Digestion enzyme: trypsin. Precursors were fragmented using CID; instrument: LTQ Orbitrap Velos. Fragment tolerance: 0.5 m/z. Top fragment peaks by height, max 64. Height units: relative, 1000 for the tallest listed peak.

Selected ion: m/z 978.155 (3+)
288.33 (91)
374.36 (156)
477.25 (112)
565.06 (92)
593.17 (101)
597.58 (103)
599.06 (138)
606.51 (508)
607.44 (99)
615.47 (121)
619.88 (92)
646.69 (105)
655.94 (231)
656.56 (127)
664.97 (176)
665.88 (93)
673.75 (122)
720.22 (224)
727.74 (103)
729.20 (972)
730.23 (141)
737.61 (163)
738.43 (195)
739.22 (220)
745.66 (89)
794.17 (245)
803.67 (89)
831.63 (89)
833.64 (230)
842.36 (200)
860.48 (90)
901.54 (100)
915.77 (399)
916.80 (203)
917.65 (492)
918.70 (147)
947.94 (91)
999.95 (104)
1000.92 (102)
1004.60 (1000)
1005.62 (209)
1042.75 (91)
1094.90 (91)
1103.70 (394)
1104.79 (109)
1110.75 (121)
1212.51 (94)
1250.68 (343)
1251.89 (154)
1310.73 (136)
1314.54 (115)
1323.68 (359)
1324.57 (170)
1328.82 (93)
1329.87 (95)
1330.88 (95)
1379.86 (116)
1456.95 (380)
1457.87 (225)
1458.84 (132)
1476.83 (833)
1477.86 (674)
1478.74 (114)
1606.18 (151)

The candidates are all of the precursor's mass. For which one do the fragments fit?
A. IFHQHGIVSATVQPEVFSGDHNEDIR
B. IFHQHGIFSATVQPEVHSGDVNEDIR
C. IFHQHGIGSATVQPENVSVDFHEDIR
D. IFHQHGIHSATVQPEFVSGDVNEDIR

It is D, IFHQHGIHSATVQPEFVSGDVNEDIR.

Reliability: 0.90
Assignments:
288.33 → y2+
565.06 → b10++
615.47 → b11++
664.97 → b12++
729.20 → b13++
739.22 → y13++
745.66 → y6+
794.17 → y14-H2O++
833.64 → b7+
842.36 → b15++
860.48 → y7+
915.77 → b16++
917.65 → y8+
918.70 → y8+ M+1
1004.60 → y9+
1005.62 → y9+ M+1
1094.90 → b20++
1103.70 → y10+
1104.79 → y10+ M+1
1110.75 → b10-H2O+
1250.68 → y11+
1310.73 → b12-H2O+
1328.82 → b12+
1329.87 → b12+ M+1
1379.86 → y12+ or b25++
1456.95 → b13+
1457.87 → b13+ M+1
1476.83 → y13+
1477.86 → y13+ M+1